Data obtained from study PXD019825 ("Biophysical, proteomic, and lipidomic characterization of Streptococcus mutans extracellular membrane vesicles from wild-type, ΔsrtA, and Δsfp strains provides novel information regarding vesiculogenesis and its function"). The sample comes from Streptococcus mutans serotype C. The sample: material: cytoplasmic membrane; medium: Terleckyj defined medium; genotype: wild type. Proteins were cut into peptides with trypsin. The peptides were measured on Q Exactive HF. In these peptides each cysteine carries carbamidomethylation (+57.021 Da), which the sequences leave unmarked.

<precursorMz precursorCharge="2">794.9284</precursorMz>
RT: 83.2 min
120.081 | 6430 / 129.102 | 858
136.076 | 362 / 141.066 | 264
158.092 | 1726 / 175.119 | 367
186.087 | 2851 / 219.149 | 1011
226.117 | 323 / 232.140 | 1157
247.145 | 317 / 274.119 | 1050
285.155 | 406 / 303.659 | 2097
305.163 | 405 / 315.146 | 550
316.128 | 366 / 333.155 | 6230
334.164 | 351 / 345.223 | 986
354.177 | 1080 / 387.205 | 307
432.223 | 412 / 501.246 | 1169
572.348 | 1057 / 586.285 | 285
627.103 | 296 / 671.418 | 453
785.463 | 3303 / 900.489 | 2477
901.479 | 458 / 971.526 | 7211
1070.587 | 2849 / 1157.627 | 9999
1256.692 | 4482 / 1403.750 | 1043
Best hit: NAFVSVADNVNIIGR
Probability: 0.99
Modified residues: none | Formula: C69H113N21O22 | Mass error: +3.4 ppm | Cleavages seen: 12 of 14 | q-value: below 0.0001 | Source protein: YitT family protein (IGS65_007275, A0AAX1K184) | Protein's organism: Streptococcus mutans
Marked peaks: 120.081 -> imm F, 158.092 -> a_2, 175.119 -> y_1, 186.087 -> b_2, 219.149 -> int. FV-CO, 232.140 -> y_2, 247.145 -> int. FV, 305.163 -> a_3, 315.146 -> b_3-H2O, 316.128 -> b_3-NH3, 333.155 -> b_3, 345.223 -> y_3, 432.223 -> b_4, 501.246 -> b_5-H2O, 572.348 -> y_5, 671.418 -> y_6, 785.463 -> y_7, 900.489 -> y_8, 971.526 -> y_9, 1070.587 -> y_10, 1157.627 -> y_11, 1256.692 -> y_12, 1403.750 -> y_13